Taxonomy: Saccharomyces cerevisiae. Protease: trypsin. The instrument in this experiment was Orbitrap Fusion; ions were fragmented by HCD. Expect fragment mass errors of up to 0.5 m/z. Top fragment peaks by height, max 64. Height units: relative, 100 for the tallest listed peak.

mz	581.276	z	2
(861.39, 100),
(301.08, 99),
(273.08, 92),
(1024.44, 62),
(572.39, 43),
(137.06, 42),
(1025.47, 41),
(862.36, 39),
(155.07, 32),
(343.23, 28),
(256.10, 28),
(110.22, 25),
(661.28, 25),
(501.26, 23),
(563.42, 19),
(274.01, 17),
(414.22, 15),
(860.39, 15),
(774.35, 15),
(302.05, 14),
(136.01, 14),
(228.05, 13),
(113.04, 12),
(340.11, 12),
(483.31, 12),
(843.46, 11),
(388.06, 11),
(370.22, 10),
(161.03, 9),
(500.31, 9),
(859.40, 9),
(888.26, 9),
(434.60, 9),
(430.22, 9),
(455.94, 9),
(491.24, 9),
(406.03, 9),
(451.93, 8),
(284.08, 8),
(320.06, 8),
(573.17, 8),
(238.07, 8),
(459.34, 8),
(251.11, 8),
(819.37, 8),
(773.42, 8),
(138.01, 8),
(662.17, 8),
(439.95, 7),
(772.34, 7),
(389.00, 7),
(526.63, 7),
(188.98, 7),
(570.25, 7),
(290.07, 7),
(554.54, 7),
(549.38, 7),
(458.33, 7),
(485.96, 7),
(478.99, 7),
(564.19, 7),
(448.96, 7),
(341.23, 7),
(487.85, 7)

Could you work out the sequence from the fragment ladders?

The neutral mass of the precursor (m/z 581.276, 2+) is 1160.537 Da.

y series, reading in from the C-terminus, initial value water plus a proton (19.018):
y(n) 155.07: +136.05 = a gap of unknown composition
y(n) 256.10: +101.03 = T
y(n) 343.23: +87.13 = S
y(n) 414.22: +70.99 = A
y(n) 774.35: +360.13 = a gap of unknown composition
y(n) 861.39: +87.04 = S
y(n) 1024.44: +163.05 = Y
Mass difference, last y ion to MH+: 137.10 = H

In the b series, reading runs from the N-terminus and begins at a proton (1.007):
b2 301.08: +300.07 = a gap, perhaps H + Y, or N + W
b3 388.06: +86.98 = S
b(n) 819.37: +431.31 = a gap of unknown composition
End of the b ladder to MH+ - H2O: 324.16 = a gap of unknown composition

Together the steps give HYS[gap 360.13]AST[gap 136.05], with each open stretch written as its mass.

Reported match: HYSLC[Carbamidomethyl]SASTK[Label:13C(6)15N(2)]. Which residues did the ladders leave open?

LC[Carbamidomethyl]S accounts for the 360.13 gap (calc. 360.147).
K[Label:13C(6)15N(2)] accounts for the 136.05 gap (calc. 136.109).
Peptide mass: 1160.538 Da (calculated).

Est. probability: 99%
Fragment annotation: 136.01 imm. Y, 137.06 y1-H2O, 155.07 y1, 238.07 y2-H2O, 251.11 y5 2+, 256.10 y2, 273.08 a2, 284.08 b2-NH3, 301.08 b2, 343.23 y3, 370.22 b3-H2O, 388.06 b3, 414.22 y4, 483.31 b4-H2O or y5-H2O, 501.26 b4 or y5, 572.39 prec-H2O 2+, 661.28 y6 or b5, 774.35 y7, 819.37 b7, 861.39 y8, 862.36 y8 isotope, 888.26 b8-H2O, 1024.44 y9, 1025.47 y9 isotope